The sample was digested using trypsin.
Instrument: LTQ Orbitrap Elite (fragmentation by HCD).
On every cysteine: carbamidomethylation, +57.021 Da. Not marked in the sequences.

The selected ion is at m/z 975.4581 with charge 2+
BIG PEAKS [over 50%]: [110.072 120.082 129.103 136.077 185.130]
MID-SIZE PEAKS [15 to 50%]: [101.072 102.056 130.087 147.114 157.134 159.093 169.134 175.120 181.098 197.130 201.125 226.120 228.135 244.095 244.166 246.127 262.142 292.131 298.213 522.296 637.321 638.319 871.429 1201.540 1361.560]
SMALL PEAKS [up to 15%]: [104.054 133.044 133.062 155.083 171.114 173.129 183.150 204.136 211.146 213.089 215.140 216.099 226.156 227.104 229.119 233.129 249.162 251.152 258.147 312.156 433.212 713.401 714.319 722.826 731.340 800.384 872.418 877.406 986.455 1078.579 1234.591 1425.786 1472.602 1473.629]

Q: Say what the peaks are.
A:
immonium Q: 101.072
immonium F: 120.082
y1-18: 129.103
y1-17: 130.087
immonium C(cam): 133.044
immonium Y: 136.077
y1: 147.114
a2: 157.134
b2: 185.130
y2: 262.142
b3: 298.213
y4: 522.296
y5: 637.321
y6: 800.384
y7: 871.429
y8: 986.455
y10: 1201.540
y11: 1361.560
y12-17: 1472.602

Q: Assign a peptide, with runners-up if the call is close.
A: IAIYQCSQDAYDLFDK (very strong, 99%)

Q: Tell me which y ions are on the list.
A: y1, y2, y4, y5, y6, y7, y8, y10 and y11.

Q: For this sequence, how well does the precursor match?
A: Theoretical m/z = 975.4511, thus error = +7.2 ppm.